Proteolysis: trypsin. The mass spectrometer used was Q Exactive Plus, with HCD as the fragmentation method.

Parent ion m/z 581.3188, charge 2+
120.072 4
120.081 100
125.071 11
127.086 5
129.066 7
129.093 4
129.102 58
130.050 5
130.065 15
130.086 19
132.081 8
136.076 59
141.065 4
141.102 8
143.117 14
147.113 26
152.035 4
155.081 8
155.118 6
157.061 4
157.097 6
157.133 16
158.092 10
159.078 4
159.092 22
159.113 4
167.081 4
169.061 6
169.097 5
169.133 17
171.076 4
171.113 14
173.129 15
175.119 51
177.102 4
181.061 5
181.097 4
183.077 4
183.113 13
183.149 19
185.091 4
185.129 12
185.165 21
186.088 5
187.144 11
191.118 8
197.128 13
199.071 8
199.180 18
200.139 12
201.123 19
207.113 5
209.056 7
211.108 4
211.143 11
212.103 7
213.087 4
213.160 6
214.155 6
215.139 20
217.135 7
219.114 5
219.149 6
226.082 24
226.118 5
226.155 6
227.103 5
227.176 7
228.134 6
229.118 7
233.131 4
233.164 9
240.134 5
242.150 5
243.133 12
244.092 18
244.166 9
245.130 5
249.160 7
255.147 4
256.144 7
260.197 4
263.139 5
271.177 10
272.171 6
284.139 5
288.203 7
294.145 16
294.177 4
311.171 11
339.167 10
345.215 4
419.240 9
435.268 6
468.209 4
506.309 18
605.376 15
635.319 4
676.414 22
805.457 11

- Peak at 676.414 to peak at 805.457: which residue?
  Difference 129.043, in line with glutamate (E) (residue mass 129.043).

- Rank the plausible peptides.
  ENLEAVAFLR
Probability correct: 99%

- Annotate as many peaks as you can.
  imm. F 120.081 | y1-NH3+ 158.092 | y1+ 175.119 | b2-H2O+ 226.082 | int. AVA 242.150 | b2+ 244.092 | y2-NH3+ 271.177 | y2+ 288.203 | b3-H2O+ 339.167 | y3+ 435.268 | b4-H2O+ 468.209 | y4+ 506.309 | y5+ 605.376 | y6+ 676.414 | y7+ 805.457